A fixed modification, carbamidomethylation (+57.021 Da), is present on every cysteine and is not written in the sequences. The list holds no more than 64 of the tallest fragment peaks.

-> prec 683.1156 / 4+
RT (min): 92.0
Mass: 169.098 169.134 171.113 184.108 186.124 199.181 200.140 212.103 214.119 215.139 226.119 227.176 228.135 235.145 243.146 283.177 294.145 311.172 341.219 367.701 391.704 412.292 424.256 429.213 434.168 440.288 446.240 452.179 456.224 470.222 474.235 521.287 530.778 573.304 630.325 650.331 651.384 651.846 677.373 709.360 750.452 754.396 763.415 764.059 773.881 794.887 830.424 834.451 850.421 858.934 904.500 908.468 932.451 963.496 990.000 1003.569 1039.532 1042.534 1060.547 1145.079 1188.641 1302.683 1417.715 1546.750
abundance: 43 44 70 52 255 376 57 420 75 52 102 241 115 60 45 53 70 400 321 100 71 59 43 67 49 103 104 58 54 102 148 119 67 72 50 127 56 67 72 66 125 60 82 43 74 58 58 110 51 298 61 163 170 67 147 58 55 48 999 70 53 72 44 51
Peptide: ILNVPNVYVGIEDNKPEAIESMRK picked at isotope +1
Estimated probability: 90%
PTMs: none; Formula: C120H198N32O38S; Observed mass: 2728.433 Da (M+1 peak)
Labelled peaks: int GI at 171.113, int PN-CO at 184.108, int NV-CO at 186.124, a2 at 199.181, int LN-CO at 200.140, int PN at 212.103, int NV at 214.119, b2 at 227.176, int LN at 228.135, int NK at 243.146, int NVP at 311.172, b3 at 341.219, a4 at 412.292, int LNVP at 424.256, b4 at 440.288, int PNVY at 474.235, y4 at 521.287, y9^2 at 530.778, int PNVYV at 573.304, int PNVYVG at 630.325, y5 at 650.331, b6 at 651.384, y11^2 at 651.846, y12^2 at 709.360, b7 at 750.452, y6 at 763.415, y13^2 at 773.881, y14^2 at 830.424, y7 at 834.451, y15-NH3^2 at 850.421, y15^2 at 858.934, y16^2 at 908.468, y8 at 963.496, y17^2 at 990.000, y18^2 at 1039.532, y9-H2O at 1042.534, y9 at 1060.547, y20^2 at 1145.079, y10 at 1188.641, y11 at 1302.683, y12 at 1417.715, y13 at 1546.750

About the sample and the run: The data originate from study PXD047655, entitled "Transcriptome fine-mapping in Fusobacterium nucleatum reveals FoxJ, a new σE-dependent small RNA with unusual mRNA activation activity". Species of origin: Fusobacterium nucleatum subsp. nucleatum ATCC 23726. Experimental condition: strain: ATCC 23726; material: cells; genome: NZ_CP028109.1. The digestion used trypsin. Spectra from Orbitrap Fusion, fragmentation method HCD.